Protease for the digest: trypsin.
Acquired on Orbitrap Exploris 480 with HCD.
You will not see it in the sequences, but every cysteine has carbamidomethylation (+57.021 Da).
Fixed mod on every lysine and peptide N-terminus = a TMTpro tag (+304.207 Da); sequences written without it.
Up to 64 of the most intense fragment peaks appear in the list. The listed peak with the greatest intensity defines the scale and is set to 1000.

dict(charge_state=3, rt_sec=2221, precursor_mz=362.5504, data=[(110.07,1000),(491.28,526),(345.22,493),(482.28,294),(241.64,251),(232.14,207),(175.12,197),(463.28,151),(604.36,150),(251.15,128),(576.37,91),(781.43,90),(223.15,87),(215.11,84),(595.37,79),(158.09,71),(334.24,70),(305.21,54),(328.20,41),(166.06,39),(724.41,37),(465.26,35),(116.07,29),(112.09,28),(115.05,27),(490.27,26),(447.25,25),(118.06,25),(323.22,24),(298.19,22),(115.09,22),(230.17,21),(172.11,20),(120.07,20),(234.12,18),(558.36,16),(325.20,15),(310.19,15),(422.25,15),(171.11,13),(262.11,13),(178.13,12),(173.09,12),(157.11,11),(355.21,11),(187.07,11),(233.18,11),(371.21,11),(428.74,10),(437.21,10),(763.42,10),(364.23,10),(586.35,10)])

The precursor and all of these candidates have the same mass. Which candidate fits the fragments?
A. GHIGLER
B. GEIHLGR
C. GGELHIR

Choice B, GEIHLGR. How many b and y ions does each candidate match? 2 for A, 11 for B and 2 for C.

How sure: 99%
Fragment assignments:
ion	m/z
immonium H	110.07
immonium R-NH3	112.09
y1-H2O	157.11
y1-NH3	158.09
int(LG)	171.11
y1	175.12
y2-NH3	215.11
int(IH-CO)	223.15
y2	232.14
y4++	241.64
int(IH)	251.15
y5++	298.19
intact tag	305.21
y3-NH3	328.20
a1	334.24
y3	345.22
int(IHL)	364.23
b4++	371.21
a2	463.28
y4-NH3	465.26
y4	482.28
b2	491.28
a3	576.37
b3-H2O	586.35
y5	595.37
b3	604.36
y6	724.41